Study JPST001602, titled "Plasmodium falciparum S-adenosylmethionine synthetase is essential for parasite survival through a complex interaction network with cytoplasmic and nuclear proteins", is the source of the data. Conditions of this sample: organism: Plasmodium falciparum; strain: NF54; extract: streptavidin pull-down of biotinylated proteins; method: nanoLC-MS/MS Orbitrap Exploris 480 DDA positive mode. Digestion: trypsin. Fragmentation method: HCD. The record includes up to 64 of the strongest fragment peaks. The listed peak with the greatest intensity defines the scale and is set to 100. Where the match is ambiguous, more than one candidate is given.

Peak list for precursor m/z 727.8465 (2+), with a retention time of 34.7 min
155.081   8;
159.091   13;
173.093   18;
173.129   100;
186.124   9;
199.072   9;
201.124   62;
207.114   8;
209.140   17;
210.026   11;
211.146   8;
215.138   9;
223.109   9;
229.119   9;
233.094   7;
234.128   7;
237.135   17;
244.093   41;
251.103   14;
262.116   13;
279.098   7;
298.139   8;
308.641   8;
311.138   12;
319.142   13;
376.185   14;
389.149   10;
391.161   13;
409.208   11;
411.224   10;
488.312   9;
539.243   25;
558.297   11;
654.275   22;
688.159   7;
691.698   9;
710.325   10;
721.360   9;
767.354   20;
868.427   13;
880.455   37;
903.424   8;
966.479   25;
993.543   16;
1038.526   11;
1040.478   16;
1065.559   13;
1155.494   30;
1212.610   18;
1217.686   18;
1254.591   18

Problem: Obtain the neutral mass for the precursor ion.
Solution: It is 1453.678 Da, since (m/z − 1.00728) × 2 gives that value.

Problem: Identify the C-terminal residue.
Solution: K, lysine.

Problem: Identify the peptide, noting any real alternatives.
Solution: SIVDC[Carbamidomethyl]ILDYNDK - high

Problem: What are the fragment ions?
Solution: a2 = 173.129 | b2 = 201.124 | internal-LD = 229.119 | internal-DY-CO = 251.103 | internal-DY = 279.098 | y3 = 376.185 | internal-DC[Carbamidomethyl]I = 389.149 | y4 = 539.243 | y5 = 654.275 | y6 = 767.354 | y7 = 880.455 | y8 = 1040.478 | y9 = 1155.494 | y10 = 1254.591

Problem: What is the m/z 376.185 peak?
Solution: The annotation at m/z 376.185 is y3, which stands for the last 3 residues (NDK), charge 1+.